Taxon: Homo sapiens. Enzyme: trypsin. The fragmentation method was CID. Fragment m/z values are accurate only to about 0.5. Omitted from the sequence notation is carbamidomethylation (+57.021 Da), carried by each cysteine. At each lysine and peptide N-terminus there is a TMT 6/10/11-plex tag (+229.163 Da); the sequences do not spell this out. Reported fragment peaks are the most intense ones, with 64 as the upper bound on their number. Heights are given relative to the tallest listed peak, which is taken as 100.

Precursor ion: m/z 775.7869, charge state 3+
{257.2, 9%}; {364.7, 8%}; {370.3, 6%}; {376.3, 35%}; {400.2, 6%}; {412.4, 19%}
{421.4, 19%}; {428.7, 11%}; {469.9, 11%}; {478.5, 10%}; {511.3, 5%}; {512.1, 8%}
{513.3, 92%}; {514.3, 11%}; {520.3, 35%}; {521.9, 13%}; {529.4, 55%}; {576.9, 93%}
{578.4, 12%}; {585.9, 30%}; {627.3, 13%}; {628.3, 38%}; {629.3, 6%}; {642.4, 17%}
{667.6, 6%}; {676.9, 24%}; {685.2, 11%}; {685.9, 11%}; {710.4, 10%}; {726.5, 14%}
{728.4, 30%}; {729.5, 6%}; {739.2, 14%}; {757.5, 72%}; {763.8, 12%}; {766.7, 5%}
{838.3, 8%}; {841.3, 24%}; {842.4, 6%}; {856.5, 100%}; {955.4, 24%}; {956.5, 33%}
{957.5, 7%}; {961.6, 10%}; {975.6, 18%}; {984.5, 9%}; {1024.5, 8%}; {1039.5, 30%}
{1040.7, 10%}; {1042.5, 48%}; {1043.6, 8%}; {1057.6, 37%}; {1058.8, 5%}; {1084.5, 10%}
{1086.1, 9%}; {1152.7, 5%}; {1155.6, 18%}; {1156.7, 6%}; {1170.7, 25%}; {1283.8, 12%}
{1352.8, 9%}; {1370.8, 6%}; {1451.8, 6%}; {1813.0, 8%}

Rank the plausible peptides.
GILNTIDTLLSVVEDHK
Confidence in the match: 0.99

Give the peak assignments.
376.3: y1 +K; 628.3: y3 +DH; 757.5: y4 +E; 856.5: y5 +V; 428.7: y5++; 955.4: y6 +V; 478.5: y6++; 1042.5: y7 +S; 521.9: y7++; 1155.6: y8 +L; 578.4: y8++; 685.2: y10++ +TL; 400.2: b2 +GI; 627.3: b4 +LN; 728.4: b5 +T; 364.7: b5++; 421.4: b6++ +I; 956.5: b7 +D; 1057.6: b8 +T; 529.4: b8++; 1170.7: b9 +L; 585.9: b9++; 1283.8: b10 +L; 642.4: b10++; 1370.8: b11 +S; 975.6: b16++; 739.2: y4-H2O; 838.3: y5-H2O; 1024.5: y7-H2O; 710.4: b5-H2O; 1039.5: b8-H2O; 520.3: b8-H2O++; 1152.7: b9-H2O; 576.9: b9-H2O++; 1451.8: b12-H2O; 726.5: b12-H2O++; 257.2: y2++ or b3++; 513.3: y2 or b3; 1813.0: b15 or y14; 629.3: y3 13C; 729.5: b5 13C; 957.5: b7 13C; 1040.7: b8-H2O 13C; 1043.6: y7 13C; 1156.7: y8 13C